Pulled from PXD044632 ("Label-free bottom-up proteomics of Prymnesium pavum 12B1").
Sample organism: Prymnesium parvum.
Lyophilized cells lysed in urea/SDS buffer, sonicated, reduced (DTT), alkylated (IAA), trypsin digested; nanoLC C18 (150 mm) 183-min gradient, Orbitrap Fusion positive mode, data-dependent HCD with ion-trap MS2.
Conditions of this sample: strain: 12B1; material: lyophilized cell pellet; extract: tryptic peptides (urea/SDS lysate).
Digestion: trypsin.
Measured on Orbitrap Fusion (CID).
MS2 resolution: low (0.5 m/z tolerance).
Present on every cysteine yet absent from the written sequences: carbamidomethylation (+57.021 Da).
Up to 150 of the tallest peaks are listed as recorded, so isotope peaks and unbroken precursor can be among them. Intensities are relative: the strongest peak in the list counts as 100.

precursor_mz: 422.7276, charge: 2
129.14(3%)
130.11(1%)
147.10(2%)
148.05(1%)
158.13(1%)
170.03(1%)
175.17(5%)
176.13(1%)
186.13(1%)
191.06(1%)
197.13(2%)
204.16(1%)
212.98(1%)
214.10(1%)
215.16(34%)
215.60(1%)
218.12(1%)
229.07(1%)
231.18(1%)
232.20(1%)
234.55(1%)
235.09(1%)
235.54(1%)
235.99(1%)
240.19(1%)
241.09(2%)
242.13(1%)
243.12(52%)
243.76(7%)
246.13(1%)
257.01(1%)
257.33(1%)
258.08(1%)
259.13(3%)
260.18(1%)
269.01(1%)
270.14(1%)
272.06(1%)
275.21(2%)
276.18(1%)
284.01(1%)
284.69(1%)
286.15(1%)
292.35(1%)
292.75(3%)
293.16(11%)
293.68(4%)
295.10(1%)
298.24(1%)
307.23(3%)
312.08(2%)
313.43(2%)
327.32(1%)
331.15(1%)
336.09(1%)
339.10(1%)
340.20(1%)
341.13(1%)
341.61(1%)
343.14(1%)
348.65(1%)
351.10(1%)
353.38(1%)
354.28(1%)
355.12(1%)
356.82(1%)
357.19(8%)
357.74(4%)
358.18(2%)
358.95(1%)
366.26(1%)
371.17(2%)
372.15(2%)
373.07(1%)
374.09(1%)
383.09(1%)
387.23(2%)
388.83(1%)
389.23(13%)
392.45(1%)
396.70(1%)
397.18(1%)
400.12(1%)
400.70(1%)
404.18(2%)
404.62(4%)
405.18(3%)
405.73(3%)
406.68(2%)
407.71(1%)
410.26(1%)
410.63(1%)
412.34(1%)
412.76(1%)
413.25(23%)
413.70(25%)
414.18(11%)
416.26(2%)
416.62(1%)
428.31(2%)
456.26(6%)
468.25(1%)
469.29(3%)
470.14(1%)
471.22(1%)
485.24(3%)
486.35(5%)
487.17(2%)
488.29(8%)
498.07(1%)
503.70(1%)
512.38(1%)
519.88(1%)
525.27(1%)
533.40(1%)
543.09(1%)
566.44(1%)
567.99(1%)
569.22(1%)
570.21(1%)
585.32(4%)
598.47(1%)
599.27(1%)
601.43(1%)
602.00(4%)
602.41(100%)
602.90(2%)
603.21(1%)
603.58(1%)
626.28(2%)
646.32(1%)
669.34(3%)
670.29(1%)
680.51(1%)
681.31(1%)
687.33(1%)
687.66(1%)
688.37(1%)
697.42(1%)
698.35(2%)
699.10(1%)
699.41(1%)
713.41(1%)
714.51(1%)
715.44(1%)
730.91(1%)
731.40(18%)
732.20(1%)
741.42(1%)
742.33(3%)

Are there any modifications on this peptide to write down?
No, nothing to report.

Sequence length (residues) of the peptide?
Its length is 7 residues.

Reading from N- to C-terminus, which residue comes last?
Lysine, i.e. K.

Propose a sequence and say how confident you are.
IENVNQK
Confidence: 99%

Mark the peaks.
275.21 [y2], 389.23 [y3], 488.29 [y4], 602.41 [y5], 731.40 [y6], 243.12 [b2], 357.19 [b3], 456.26 [b4], 698.35 [b6], 129.14 [y1-18], 371.17 [y3-18], 585.32 [y5-17], 215.16 [a2], 428.31 [a4], 413.70 [precursor-18^2], 732.20 [y6 13C]

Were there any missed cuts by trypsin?
No.

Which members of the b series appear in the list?
b2, b3, b4 and b6.